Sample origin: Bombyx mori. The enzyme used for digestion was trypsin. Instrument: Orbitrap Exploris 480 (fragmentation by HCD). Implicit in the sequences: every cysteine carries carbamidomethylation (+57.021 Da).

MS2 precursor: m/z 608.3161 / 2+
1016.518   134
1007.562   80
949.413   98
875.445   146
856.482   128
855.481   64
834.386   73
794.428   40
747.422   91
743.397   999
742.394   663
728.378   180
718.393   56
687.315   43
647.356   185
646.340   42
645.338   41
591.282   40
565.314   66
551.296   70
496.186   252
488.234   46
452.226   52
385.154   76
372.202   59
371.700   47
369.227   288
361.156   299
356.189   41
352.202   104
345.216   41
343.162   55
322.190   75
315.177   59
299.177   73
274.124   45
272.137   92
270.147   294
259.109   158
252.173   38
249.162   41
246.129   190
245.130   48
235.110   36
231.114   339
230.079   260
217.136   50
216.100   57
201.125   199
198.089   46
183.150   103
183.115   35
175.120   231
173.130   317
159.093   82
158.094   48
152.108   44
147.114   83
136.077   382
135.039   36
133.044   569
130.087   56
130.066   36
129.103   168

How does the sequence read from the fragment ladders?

Precursor m/z 608.3161, charge 2+, neutral mass 1214.618 Da.

Reading from the C-terminal end, the y series starts at water plus a proton (19.018):
y1 175.120: +156.102 = R
y3 369.227: +194.107 = tentatively P + P
y5 645.338: +276.111 = a gap that could be E + F
y6 742.394: +97.056 = P
y7 855.481: +113.087 = L/I
Interval from the last y ion to the full peptide (MH+): 360.14 = a gap, not read here

b series, reading in from the N-terminus, initial value a proton (1.007):
b2 201.125: +200.118 = a gap that could be L/I + S, or T + V
b3 361.156: +160.031 = C(+57.02)

Putting the steps together: {200.118}CLP{276.111}{194.107}R. This is not a full sequence. I and L are not distinguished.

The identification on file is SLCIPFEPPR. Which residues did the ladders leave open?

SL weighs 200.116, for the gap of 200.118.
FE weighs 276.111, for the gap of 276.111.
PP weighs 194.106, for the gap of 194.107.
Whole peptide: calculated 1214.612 Da, measured 1214.618.

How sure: secure
Annotated peaks: {"175.120": "y1", "369.227": "y3", "645.338": "y5", "742.394": "y6", "371.700": "y6++", "855.481": "y7", "201.125": "b2", "361.156": "b3", "158.094": "y1-NH3", "352.202": "y3-NH3", "183.115": "b2-H2O", "173.130": "a2", "133.044": "imm(C(cam))"}